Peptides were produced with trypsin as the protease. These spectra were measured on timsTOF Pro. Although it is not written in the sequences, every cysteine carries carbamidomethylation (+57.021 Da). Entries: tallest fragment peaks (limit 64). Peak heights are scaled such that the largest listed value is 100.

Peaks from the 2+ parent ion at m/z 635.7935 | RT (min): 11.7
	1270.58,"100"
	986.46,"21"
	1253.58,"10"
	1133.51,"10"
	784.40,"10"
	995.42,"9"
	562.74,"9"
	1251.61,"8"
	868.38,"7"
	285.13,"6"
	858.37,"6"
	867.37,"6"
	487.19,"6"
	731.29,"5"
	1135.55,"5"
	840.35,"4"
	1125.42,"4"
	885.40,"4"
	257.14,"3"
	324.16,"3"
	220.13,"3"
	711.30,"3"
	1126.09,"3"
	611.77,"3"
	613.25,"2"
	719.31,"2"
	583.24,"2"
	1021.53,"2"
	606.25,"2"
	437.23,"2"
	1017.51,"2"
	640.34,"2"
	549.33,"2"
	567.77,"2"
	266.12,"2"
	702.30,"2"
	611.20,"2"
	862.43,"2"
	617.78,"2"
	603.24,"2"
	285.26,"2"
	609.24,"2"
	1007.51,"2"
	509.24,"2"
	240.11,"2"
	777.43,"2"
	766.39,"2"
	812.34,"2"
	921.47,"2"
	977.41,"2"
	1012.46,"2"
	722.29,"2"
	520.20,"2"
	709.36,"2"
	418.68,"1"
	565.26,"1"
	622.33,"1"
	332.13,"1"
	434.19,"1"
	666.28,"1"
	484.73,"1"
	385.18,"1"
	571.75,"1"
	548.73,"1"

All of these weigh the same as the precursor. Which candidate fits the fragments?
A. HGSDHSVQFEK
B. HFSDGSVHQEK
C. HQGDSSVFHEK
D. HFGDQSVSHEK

Final answer: B, HFSDGSVHQEK.

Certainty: 99%
Annotated peaks: a2 257.14 | b2 285.13 | b8++ 434.19 | y9-H2O++ 484.73 | b4 487.19 | b10++ 562.74 | y5-H2O 622.33 | y5 640.34 | y6-H2O 709.36 | y7-H2O 766.39 | y7 784.40 | b8 867.37 | b8 iso1 868.38 | b9-H2O 977.41 | y9 986.46 | b9 995.42 | y10 1133.51 | prec 1270.58